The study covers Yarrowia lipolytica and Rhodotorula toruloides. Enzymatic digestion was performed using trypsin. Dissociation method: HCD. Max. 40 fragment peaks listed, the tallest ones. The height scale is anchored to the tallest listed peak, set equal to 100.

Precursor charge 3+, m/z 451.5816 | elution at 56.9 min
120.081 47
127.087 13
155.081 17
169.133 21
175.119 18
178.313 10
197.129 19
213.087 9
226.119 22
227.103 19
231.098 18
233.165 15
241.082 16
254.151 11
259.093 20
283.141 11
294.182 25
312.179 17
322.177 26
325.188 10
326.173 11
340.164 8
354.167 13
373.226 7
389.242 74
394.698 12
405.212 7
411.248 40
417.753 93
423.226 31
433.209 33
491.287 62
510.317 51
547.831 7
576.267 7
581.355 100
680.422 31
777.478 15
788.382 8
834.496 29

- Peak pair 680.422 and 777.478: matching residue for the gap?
  Gap 97.056: proline (P), residue mass 97.053.

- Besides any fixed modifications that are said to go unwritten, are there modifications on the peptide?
  No, none.

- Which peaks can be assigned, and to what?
  y1 +R 175.119
y2 +H 312.179
y3 +V 411.248
y4 +V 510.317
y5 +A 581.355
y6 +V 680.422
y7 +P 777.478
y7++ 389.242
y8 +G 834.496
y8++ 417.753
y9++ +F 491.287
y10++ +I 547.831
b2 +EE 259.093
b5 +IFG 576.267
b2-H2O 241.082
b3-H2O 354.167
a2 231.098
GP-CO internal 127.087
GP internal 155.081
PV-CO internal 169.133
PV internal 197.129
GPV internal 254.151
GPVA internal 325.188
F immonium 120.081

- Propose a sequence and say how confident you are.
  EEIFGPVAVVHR
How sure: confident
Also possible: none

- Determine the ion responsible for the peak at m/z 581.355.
  mz=581.355; ion=y5; description=the last 5 residues (AVVHR), charge 1+

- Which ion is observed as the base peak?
  The ion y5 gives the peak at m/z 581.355; it corresponds to the last 5 residues (AVVHR), charge 1+.

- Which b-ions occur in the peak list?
  b2 and b5.